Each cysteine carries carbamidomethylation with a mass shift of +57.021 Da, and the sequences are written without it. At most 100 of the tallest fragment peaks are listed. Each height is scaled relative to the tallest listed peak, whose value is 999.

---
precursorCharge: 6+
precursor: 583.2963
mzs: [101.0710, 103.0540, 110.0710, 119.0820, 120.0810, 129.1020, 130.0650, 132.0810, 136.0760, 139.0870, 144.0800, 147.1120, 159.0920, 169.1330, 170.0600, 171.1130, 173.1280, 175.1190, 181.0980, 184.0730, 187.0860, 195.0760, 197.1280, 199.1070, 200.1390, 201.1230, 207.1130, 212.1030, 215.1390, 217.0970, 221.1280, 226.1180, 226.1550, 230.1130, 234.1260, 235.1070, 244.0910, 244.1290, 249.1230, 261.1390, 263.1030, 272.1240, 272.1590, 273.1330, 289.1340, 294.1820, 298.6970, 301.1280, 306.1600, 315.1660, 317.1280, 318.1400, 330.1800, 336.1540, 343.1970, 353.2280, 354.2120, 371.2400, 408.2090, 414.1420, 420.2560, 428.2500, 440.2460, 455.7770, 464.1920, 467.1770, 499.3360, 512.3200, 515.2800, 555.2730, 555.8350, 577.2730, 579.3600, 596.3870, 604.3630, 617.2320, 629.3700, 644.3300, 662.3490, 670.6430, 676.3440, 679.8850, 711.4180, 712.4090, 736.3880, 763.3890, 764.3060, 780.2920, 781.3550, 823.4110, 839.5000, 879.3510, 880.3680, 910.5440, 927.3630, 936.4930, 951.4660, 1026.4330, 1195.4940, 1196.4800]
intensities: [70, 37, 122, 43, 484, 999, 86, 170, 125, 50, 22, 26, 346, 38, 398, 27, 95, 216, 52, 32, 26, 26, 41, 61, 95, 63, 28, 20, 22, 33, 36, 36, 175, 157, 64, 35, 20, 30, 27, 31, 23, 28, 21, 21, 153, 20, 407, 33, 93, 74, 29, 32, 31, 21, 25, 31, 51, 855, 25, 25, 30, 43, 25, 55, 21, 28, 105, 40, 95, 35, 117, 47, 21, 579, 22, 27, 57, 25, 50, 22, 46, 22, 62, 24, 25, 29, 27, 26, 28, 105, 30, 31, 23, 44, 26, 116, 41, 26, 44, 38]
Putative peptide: WFDSNYHYVKPTLQDNQTFSLAKDPKPVR (confidence 0.90)
Molecular formula: C161H236N42O46
Source protein: 5-methyltetrahydropteroyltriglutamate--homocysteine S-methyltransferase (met-8, Q1K5P6)
Protein's organism: Neurospora crassa
Measured neutral mass: 3493.734 Da
Residues whose order the peaks leave open: W1-Q17, P27-V28
Identified fragments:
y1: 175.1190
y3: 371.2400
y4: 499.3360
y5: 596.3870
y5++: 298.6970
y6: 711.4180
y7: 839.5000
y7++: 420.2560
y8: 910.5440
y8++: 455.7770
y9++: 512.3200
y10++: 555.8350
y11++: 629.3700
y12++: 679.8850
y3-H2O: 353.2280
y3-NH3: 354.2120
y5-NH3: 579.3600
b7-NH3++: 467.1770
b9-NH3: 1195.4940
a2: 306.1600
PV-CO internal: 169.1330
PT-CO internal: 171.1130
SL-CO internal: 173.1280
PT-H2O internal: 181.0980
PV internal: 197.1280
PT internal: 199.1070
AK internal: 200.1390
SL internal: 201.1230
FS-CO internal: 207.1130
QT-H2O internal: 212.1030
TL internal: 215.1390
FS-H2O internal: 217.0970
TF-CO internal: 221.1280
KP internal: 226.1550
QT internal: 230.1130
FS internal: 235.1070
QD internal: 244.0910
KD internal: 244.1290
TF internal: 249.1230
FD internal: 263.1030
SLA internal: 272.1590
YH-CO internal: 273.1330
YH internal: 301.1280
AKD internal: 315.1660
TFS internal: 336.1540
TLQ internal: 343.1970
LAKD internal: 428.2500
YHY internal: 464.1920
PTLQD internal: 555.2730
imm. Q: 101.0710
imm. H: 110.0710
imm. F: 120.0810
imm. Y: 136.0760
imm. W: 159.0920

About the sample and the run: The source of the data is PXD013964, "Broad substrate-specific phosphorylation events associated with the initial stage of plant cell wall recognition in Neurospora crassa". The analysed material came from Neurospora crassa. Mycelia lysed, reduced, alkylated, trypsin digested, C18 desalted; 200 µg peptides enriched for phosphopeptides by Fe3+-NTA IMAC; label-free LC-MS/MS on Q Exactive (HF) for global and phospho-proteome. Sample conditions: strain: FGSC 2489; genotype: wild type; medium: Vogel's salts, pre-grown on 2% sucrose; treatment: glucomannodextrins; dose: 2 mM; time: 2 minute. Cleaved with trypsin.